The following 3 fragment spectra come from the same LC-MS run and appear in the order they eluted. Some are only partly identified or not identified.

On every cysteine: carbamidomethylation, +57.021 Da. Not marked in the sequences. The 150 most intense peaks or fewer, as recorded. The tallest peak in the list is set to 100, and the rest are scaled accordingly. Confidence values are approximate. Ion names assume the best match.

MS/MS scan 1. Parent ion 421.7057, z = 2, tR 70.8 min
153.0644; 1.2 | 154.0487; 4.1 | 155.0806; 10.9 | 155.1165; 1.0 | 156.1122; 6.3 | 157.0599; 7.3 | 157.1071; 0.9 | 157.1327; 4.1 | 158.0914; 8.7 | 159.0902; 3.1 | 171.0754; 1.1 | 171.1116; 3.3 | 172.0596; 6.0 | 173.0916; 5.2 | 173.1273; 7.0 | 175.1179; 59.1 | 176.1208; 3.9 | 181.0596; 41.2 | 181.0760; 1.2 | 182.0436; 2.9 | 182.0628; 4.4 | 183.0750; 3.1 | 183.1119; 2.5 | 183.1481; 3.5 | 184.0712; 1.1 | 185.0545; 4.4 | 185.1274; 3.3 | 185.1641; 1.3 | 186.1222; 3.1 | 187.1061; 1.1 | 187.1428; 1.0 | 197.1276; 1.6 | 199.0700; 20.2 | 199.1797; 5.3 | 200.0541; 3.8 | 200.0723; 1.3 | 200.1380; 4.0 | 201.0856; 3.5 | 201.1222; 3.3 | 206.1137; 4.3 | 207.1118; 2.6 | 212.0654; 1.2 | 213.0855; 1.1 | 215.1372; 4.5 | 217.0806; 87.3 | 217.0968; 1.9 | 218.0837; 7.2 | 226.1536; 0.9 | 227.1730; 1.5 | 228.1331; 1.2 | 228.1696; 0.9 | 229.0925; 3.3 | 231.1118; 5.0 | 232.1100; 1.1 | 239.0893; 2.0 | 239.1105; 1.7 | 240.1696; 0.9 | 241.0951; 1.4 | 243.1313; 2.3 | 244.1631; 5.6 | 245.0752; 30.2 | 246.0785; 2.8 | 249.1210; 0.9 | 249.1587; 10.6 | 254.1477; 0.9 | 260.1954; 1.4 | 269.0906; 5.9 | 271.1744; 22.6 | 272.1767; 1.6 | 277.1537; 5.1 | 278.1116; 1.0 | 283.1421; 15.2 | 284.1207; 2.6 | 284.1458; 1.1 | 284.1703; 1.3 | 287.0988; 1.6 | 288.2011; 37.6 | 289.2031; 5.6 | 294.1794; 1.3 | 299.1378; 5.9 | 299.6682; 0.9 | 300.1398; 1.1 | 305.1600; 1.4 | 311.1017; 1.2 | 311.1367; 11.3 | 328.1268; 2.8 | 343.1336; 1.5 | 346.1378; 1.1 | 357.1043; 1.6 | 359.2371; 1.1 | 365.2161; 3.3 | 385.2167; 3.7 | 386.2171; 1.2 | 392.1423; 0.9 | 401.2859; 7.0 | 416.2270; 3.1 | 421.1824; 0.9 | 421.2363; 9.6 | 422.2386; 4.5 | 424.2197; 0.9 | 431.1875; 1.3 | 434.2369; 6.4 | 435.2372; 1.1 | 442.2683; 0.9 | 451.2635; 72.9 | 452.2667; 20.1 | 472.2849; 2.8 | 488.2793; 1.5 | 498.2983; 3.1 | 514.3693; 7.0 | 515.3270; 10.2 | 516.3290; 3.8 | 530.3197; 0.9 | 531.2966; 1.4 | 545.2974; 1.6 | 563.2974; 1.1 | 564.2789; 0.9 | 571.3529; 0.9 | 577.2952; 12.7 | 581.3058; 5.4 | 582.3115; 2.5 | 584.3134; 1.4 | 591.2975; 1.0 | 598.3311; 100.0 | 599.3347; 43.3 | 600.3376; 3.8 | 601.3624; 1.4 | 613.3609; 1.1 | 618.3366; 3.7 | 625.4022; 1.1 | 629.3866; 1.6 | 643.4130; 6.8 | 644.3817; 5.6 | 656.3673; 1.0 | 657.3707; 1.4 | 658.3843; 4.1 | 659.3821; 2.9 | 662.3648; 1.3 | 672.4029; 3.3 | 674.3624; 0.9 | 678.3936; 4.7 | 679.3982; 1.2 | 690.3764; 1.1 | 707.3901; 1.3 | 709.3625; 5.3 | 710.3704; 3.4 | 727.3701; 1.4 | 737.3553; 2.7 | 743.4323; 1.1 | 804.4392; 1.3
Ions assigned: -
Peptide matches: none found

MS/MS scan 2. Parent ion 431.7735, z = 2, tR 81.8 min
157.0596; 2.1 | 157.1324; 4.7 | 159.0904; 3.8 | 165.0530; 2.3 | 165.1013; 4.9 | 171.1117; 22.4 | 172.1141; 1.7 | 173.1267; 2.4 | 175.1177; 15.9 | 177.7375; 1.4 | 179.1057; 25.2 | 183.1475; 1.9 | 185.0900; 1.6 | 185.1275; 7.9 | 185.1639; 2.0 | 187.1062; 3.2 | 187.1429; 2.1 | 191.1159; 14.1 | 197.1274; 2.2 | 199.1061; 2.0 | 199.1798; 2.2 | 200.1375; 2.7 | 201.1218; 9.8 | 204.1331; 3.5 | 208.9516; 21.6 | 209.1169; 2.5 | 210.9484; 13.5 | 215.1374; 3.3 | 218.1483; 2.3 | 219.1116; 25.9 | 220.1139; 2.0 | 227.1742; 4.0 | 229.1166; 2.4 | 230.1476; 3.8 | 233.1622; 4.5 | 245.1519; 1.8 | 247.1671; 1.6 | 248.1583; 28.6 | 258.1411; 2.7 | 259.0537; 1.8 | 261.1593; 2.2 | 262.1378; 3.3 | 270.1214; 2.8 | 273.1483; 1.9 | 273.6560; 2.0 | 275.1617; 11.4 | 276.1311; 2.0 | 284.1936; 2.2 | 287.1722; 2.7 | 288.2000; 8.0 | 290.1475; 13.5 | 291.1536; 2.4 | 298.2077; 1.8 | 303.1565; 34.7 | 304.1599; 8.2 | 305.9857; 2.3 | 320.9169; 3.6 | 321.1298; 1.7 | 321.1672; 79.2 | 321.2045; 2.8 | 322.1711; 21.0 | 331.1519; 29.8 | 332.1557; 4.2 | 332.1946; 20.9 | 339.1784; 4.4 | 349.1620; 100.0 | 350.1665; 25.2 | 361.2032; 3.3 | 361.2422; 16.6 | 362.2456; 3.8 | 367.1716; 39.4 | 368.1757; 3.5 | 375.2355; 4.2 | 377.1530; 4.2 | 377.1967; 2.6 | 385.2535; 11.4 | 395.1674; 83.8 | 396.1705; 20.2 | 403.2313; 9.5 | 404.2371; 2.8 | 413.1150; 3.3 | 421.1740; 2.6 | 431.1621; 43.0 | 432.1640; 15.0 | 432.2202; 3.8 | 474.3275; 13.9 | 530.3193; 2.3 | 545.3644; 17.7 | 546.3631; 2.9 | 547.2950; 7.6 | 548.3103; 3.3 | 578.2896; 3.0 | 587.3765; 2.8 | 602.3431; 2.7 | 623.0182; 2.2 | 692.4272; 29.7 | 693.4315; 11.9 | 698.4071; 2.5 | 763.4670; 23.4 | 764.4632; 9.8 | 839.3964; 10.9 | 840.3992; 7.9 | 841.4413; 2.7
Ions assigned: 248.1583 = y2+ | 361.2422 = y3+ | 474.3275 = y4+ | 545.3644 = y5+ | 692.4272 = y6+ | 763.4670 = y7+ | 171.1117 = b2+ | 230.1476 = y2-H2O+ | 172.1141 = b2+ iso1 | 362.2456 = y3+ iso1 | 546.3631 = y5+ iso1 | 693.4315 = y6+ iso1
Peptide matches:
1) VAFAIITK [good]
Modified residues: none; Error: +0.1 ppm; Share of listed intensity explained: 16%

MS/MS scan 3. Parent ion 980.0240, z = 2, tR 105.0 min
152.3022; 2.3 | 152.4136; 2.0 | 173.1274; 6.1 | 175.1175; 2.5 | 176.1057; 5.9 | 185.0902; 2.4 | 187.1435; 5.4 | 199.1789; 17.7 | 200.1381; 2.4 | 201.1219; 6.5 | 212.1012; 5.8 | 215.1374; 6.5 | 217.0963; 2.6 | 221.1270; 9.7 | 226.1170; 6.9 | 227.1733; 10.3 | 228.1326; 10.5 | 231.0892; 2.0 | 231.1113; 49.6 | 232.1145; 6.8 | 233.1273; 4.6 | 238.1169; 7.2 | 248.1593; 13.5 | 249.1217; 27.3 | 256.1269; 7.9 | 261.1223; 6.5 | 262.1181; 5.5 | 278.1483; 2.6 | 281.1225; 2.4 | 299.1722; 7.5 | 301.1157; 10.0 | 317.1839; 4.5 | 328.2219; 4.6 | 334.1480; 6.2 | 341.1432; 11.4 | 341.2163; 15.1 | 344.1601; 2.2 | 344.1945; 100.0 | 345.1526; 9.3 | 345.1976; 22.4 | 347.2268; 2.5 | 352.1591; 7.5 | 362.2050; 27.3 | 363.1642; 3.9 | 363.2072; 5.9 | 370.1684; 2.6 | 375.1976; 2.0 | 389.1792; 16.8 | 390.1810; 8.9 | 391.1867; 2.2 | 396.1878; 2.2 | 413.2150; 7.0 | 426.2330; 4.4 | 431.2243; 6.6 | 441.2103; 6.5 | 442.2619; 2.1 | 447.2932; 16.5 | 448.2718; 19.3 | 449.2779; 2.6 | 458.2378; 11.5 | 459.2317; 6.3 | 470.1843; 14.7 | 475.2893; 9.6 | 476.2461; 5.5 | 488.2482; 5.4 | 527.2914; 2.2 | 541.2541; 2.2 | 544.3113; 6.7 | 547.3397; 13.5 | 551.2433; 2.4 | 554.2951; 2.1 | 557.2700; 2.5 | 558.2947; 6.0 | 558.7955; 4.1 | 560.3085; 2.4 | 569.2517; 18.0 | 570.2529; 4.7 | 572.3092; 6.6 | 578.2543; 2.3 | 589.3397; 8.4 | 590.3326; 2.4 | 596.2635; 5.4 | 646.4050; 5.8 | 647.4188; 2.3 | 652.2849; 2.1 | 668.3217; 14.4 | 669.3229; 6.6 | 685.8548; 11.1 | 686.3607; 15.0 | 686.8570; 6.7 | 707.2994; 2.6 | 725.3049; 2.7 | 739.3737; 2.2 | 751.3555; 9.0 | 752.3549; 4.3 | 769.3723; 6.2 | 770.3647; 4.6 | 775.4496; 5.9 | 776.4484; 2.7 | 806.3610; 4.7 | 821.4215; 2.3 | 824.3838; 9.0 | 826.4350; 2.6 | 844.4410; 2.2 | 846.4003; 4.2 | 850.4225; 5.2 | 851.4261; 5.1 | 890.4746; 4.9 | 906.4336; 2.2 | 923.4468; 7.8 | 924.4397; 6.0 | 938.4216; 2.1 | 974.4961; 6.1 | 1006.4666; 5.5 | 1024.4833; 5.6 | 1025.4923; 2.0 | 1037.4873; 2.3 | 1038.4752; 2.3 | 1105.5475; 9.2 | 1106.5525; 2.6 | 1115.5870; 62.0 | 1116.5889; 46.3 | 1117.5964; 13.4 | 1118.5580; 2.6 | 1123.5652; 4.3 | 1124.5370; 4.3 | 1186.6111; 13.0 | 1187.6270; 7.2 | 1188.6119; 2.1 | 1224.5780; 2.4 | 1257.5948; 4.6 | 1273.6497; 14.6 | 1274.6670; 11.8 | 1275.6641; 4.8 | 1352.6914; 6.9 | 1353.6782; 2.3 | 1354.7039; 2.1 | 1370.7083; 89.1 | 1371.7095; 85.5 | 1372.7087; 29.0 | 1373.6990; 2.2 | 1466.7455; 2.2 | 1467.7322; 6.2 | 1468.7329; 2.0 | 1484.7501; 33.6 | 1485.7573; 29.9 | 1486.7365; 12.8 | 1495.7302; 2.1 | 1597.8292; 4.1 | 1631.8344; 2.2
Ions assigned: -
Peptide matches: no reliable match

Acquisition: The proteins were cleaved with trypsin. These are HCD spectra acquired on Q Exactive.